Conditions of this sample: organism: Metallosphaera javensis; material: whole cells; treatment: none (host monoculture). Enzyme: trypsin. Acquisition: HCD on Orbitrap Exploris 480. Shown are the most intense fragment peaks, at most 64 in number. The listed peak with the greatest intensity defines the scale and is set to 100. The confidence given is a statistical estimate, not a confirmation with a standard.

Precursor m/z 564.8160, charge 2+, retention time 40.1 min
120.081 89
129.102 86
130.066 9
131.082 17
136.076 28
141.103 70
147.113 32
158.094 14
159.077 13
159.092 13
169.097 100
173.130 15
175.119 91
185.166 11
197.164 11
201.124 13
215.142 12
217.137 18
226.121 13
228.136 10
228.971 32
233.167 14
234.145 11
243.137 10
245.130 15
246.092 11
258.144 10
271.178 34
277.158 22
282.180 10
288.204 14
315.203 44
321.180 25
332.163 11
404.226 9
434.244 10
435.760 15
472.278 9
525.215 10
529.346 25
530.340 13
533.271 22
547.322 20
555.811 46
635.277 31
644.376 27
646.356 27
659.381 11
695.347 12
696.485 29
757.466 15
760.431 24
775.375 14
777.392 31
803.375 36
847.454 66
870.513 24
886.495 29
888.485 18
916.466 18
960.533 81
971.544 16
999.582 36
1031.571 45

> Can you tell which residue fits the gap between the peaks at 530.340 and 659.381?
Here the gap is 129.041, a match for glutamate (E) with its residue mass of 129.043.

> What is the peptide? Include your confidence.
PALSTEEIIR (prob. 99%)

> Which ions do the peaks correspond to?
| m/z | ion |
|---|---|
| 141.103 | a2 |
| 158.094 | y1-NH3 |
| 169.097 | b2 |
| 175.119 | y1 |
| 271.178 | y2-NH3 |
| 282.180 | b3 |
| 288.204 | y2 |
| 321.180 | y5-H2O^2 |
| 530.340 | y4 |
| 555.811 | p-H2O^2 |
| 659.381 | y5 |
| 760.431 | y6 |
| 847.454 | y7 |
| 960.533 | y8 |
| 1031.571 | y9 |

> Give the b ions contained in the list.
b2 and b3.

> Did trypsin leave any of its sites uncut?
None were missed.

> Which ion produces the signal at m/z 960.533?
The peak at m/z 960.533 comes from y8, that is, the last 8 residues (LSTEEIIR), charge 1+.